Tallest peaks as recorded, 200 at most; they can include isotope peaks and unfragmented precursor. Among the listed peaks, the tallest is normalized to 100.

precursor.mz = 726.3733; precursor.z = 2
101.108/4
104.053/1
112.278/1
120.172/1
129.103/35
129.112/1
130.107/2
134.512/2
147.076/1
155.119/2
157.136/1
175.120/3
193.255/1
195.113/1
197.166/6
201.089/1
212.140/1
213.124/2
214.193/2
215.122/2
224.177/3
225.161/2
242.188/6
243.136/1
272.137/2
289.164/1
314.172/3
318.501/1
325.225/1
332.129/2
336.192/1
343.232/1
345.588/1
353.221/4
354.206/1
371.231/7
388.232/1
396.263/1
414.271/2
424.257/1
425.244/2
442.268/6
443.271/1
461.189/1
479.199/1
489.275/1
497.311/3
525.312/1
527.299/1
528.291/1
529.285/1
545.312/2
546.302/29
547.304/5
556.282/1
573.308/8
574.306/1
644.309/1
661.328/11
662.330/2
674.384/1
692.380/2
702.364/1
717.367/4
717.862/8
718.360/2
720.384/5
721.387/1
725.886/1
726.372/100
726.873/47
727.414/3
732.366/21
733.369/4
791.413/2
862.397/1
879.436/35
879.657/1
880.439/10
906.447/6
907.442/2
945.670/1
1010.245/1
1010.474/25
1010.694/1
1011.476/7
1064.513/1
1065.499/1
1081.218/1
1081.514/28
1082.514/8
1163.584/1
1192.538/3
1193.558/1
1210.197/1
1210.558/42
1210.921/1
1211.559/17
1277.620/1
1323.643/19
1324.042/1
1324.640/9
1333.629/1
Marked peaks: 175.120 (y1) | 289.164 (y2) | 388.232 (y3) | 489.275 (y4) | 546.302 (y5) | 661.328 (y6) | 732.366 (y7) | 879.436 (y8) | 1010.474 (y9) | 1081.514 (y10) | 1210.558 (y11) | 1323.643 (y12) | 242.188 (b2) | 371.231 (b3) | 442.268 (b4) | 573.308 (b5) | 720.384 (b6) | 791.413 (b7) | 906.447 (b8) | 1064.513 (b10) | 1163.584 (b11) | 1277.620 (b12) | 272.137 (y2-NH3) | 528.291 (y5-H2O) | 644.309 (y6-NH3) | 1192.538 (y11-H2O) | 224.177 (b2-H2O) | 225.161 (b2-NH3) | 353.221 (b3-H2O) | 354.206 (b3-NH3) | 424.257 (b4-H2O) | 425.244 (b4-NH3) | 556.282 (b5-NH3) | 702.364 (b6-H2O) | 101.108 (a1) | 214.193 (a2) | 343.232 (a3) | 414.271 (a4) | 545.312 (a5) | 692.380 (a6) | 717.367 (p-H2O++) | 717.862 (p-NH3++) | 726.372 (p++) | 201.089 (int. EA) | 243.136 (int. LE) | 314.172 (int. LEA) | 332.129 (int. EAM) | 479.199 (int. EAMF) | 104.053 (M immonium) | 129.112 (R immonium) | 443.271 (b4 M+1) | 547.304 (y5 M+1) | 574.306 (b5 M+1) | 662.330 (y6 M+1) | 718.360 (p-NH3++ M+1) | 721.387 (b6 M+1) | 726.873 (p++ M+1) | 733.369 (y7 M+1) | 880.439 (y8 M+1) | 907.442 (b8 M+1) | 1011.476 (y9 M+1) | 1082.514 (y10 M+1) | 1211.559 (y11 M+1) | 1324.640 (y12 M+1)
Ranking:
1) KLEAMFADGTVNR [confident, 99%]
Mods: none
Elemental formula: C62H102N18O20S
Calculated monoisotopic mass: 1450.7238 Da
Share of listed intensity explained: 87%
Stretches of unproven order: none

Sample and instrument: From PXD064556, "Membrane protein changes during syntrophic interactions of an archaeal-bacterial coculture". Species in the dataset: Nitratidesulfovibrio vulgaris str. Hildenborough and Methanococcus maripaludis S2. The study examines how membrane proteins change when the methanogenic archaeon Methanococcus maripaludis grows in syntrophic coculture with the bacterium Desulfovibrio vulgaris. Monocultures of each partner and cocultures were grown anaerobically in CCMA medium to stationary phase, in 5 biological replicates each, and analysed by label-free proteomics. Sample conditions: material: whole cells; medium: CCMA medium, anaerobic, 37 °C; time: stationary phase. The digesting enzyme was trypsin. Instrument used: Orbitrap Exploris 480. Fragmentation used: HCD.